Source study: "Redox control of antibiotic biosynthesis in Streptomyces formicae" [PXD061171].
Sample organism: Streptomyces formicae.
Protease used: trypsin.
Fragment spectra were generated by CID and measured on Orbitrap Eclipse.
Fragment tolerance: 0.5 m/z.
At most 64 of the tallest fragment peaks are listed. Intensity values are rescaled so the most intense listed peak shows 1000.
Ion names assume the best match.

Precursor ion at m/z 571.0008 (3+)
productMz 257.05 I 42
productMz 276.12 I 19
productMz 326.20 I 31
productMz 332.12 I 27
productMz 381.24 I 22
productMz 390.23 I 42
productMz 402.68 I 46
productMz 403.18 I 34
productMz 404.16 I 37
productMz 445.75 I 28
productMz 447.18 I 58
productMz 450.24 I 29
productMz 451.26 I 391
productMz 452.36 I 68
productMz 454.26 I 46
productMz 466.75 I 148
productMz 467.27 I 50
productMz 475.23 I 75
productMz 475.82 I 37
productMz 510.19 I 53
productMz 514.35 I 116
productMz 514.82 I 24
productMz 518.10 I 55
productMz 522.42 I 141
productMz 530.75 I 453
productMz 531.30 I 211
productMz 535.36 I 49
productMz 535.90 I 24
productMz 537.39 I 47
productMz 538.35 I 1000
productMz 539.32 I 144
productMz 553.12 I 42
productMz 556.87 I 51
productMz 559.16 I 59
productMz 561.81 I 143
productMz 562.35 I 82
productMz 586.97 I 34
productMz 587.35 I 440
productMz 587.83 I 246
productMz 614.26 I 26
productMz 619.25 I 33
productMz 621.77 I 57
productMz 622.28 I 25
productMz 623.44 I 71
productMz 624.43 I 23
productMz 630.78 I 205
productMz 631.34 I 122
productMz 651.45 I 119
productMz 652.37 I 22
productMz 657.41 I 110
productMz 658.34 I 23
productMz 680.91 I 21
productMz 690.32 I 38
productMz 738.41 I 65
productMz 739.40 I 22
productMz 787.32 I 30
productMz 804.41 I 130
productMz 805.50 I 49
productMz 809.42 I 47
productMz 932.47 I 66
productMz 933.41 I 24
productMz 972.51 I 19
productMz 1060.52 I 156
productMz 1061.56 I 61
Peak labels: 451.26 is y_1; 651.45 is y_3; 538.35 is y_7^2; 932.47 is b_7; 466.75 is b_7^2; 1060.52 is b_8; 530.75 is b_8^2; 630.78 is b_10^2; 535.36 is y_2-NH3; 452.36 is y_1 isotope; 652.37 is y_3 isotope; 933.41 is b_7 isotope; 1061.56 is b_8 isotope
Best hit: [TMTpro]-DGTGPSLQVTK[TMTpro]
Assignment confidence: 0.95
Alternatives: nothing close
Share of listed intensity explained: 45%; Source protein: Large membrane protein (KY5_2145, A0A291Q6P5); Measured neutral mass: 1709.981 Da